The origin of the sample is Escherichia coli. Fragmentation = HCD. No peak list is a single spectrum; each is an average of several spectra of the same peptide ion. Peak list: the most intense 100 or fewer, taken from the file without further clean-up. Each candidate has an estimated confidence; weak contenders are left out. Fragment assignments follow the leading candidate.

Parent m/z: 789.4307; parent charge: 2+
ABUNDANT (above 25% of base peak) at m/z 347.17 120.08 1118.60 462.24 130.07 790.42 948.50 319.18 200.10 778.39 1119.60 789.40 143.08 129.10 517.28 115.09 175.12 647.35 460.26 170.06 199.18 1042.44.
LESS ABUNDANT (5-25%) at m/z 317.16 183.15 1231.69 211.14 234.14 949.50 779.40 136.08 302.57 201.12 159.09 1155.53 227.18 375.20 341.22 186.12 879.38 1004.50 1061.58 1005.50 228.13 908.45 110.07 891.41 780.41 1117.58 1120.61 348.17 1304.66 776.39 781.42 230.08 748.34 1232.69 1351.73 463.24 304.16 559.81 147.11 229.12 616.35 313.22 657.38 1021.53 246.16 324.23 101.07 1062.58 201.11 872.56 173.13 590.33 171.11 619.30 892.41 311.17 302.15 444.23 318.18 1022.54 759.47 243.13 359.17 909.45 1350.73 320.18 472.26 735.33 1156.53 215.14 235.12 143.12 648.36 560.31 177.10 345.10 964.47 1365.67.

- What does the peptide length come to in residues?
  It has 15 residues.

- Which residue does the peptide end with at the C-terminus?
  K, lysine.

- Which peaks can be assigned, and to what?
  y1 +K = 147.11; y2 +S = 234.14; y4 +PM = 462.24; y5 +K = 590.33; y6 +G = 647.35; y7 +M = 778.39; y9 +GI = 948.50; y10 +L = 1061.58; y11 +G = 1118.60; y11²⁺ = 559.81; y12 +I = 1231.69; y12²⁺ = 616.35; b1 +(carb)-V = 143.08; b2 +G = 200.10; b3 +F = 347.17; b4 +I = 460.26; b5 +G = 517.28; y1-H2O = 129.10; y4-H2O = 444.23; a1 = 115.09; a3 = 319.18; int IG-CO = 143.12; int IG = 171.11; int GK = 186.12; int GLG = 228.13; int GIM = 302.15; int MGK = 317.16; int GFI = 318.18; int IGLG = 341.22; int GIMG = 359.17; int GFIG = 375.20; immonium F = 120.08; b2+i = 201.11; a3+i = 320.18; b3+i = 348.17; y4+i = 463.24; y11²⁺+i = 560.31; y6+i = 648.36; y7+i = 779.40; y7+2i = 780.41; y7+3i = 781.42; y9+i = 949.50; y10+i = 1062.58; y11+i = 1119.60; y11+2i = 1120.61; y12+i = 1232.69

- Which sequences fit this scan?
  (carb)-VGFIGLGIMGKPMSK
Confidence: firm, 99%

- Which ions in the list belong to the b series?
  b1, b2, b3, b4 and b5.

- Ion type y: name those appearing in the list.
  y1, y2, y4, y5, y6, y7, y9, y10, y11 and y12.